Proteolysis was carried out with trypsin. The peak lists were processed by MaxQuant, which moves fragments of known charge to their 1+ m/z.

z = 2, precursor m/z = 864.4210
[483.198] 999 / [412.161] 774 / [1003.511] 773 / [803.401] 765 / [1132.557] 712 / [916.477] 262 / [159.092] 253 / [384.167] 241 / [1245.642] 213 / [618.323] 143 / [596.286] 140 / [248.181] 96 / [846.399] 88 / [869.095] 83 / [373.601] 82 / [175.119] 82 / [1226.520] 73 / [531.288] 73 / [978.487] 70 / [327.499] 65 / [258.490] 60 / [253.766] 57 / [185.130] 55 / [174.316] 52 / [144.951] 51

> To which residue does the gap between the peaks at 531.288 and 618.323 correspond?
The interval measures 87.035 and matches serine (S), residue mass 87.032.

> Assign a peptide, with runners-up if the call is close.
[Gln->pyro-Glu]-QNWALESIGQSLQDR, probability 99%

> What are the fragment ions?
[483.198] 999 b4 / [412.161] 774 b3 / [1003.511] 773 y9 / [803.401] 765 y7 / [1132.557] 712 y10 / [916.477] 262 y8 / [159.092] 253 immonium W / [384.167] 241 a3 / [1245.642] 213 y11 / [618.323] 143 y5 / [596.286] 140 b5 / [248.181] 96 none / [846.399] 88 none / [869.095] 83 none / [373.601] 82 none / [175.119] 82 y1 / [1226.520] 73 none / [531.288] 73 y4 / [978.487] 70 none / [327.499] 65 none / [258.490] 60 none / [253.766] 57 none / [185.130] 55 int. AL / [174.316] 52 none / [144.951] 51 none

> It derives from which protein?
2-(3-amino-3-carboxypropyl)histidine synthase subunit 2 (LOC113496665, A0A7E5VTW6, Trichoplusia ni), residues 412 to 426.

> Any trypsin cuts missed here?
The peptide contains none.

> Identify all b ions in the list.
b3, b4 and b5.